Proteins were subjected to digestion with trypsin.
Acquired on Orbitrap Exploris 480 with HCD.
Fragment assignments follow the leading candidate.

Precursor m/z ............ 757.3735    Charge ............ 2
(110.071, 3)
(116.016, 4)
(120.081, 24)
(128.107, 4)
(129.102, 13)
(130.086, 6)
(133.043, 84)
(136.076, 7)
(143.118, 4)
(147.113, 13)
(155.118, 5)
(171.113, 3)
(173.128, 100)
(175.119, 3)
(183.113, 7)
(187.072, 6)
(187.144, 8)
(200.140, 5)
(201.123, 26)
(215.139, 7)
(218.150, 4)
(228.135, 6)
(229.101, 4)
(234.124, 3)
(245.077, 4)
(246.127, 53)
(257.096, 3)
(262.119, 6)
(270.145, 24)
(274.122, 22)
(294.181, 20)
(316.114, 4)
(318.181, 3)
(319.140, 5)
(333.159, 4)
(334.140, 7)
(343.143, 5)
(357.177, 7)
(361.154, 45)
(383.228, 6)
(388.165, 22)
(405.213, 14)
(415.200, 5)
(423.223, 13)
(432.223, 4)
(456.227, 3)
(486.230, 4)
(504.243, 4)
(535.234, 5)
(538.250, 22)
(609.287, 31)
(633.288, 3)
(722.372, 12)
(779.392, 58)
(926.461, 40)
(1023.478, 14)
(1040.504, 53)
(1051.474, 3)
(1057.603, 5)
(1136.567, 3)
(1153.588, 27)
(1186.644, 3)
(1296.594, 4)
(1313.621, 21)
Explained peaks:
mz,ion
120.08,imm F
129.10,y1-H2O
130.09,y1-NH3
133.04,imm C(cam)
143.12,internal-GL-CO
147.11,y1
171.11,internal-GL
173.13,a2
183.11,b2-H2O
187.07,internal-AD
200.14,internal-LN-CO
201.12,b2
228.14,internal-LN
234.12,internal-NF-CO
245.08,internal-DE
246.13,internal-IC[Carbamidomethyl]-CO
262.12,internal-NF
274.12,internal-IC[Carbamidomethyl]
294.18,y2
316.11,internal-ADE
318.18,internal-FGL
319.14,internal-NFG
333.16,a3
343.14,b3-H2O
357.18,internal-GLAD
361.15,b3
388.17,internal-C[Carbamidomethyl]LN
405.21,y3-H2O
423.22,y3
432.22,internal-LNFG
456.23,b4-H2O
535.23,internal-C[Carbamidomethyl]LNF
538.25,y4
609.29,y5
722.37,y6
779.39,y7
926.46,y8
1023.48,y9-NH3
1040.50,y9
1136.57,y10-NH3
1153.59,y10
1296.59,y11-NH3
1313.62,y11
Peptide call: SIC[Carbamidomethyl]LNFGLADEFK, probability 99%
Calculated monoisotopic mass: 1512.7283 Da
Precursor error: +2.8 ppm
Matched intensity: 88%
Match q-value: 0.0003
Precursor neutral mass: 1512.732 Da
Order not shown by the fragments: S1-I2